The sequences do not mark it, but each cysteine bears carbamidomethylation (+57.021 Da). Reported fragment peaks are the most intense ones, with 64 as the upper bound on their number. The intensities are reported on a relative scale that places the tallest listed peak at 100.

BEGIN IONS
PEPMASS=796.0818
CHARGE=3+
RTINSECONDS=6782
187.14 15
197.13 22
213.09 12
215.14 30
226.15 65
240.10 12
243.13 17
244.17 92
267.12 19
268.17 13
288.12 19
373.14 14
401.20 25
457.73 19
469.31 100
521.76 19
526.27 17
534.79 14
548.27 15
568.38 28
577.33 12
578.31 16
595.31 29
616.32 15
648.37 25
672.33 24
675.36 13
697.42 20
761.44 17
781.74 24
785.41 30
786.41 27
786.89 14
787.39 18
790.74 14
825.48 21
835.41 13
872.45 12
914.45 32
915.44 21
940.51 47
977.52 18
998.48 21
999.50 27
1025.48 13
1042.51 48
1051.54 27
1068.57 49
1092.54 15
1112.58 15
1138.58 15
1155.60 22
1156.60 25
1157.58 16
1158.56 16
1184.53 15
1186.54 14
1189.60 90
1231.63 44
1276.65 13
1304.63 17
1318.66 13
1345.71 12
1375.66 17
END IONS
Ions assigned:
197.13 → internal VP
215.14 → internal EL-CO
226.15 → y2-H2O
243.13 → internal EL
244.17 → y2
373.14 → internal NEE
457.73 → b7++
469.31 → y4
521.76 → b8++
526.27 → y9-NH3++
534.79 → y9++
568.38 → y5
616.32 → y10++
672.33 → b5
697.42 → y6
785.41 → b6
825.48 → y7
914.45 → b7
940.51 → y8
1025.48 → b8-NH3
1042.51 → b8
1051.54 → y9-NH3
1068.57 → y9
1138.58 → b9-NH3
1155.60 → b9
1231.63 → y10
1318.66 → b10
Suggested sequence: (carb)-KKNEELEQLYQDQEVPKPK
Confidence in the match: very strong
PTMs: carbamylation on the N-terminus
Formula: C104H168N28O36
Calculated monoisotopic mass: 2385.2176 Da
Error: +2.5 ppm
Matched intensity: 54%
Bond coverage: 12 of 18
Protein: Pyridoxine-5'-phosphate oxidase (PNPO, Q9NVS9)
Protein positions: 186-204
Species: Homo sapiens
Neutral mass: 2385.224 Da

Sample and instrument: Species: Homo sapiens. Conditions of this sample: strain: LoVo. Digestion enzyme: trypsin. Spectra were acquired by HCD fragmentation.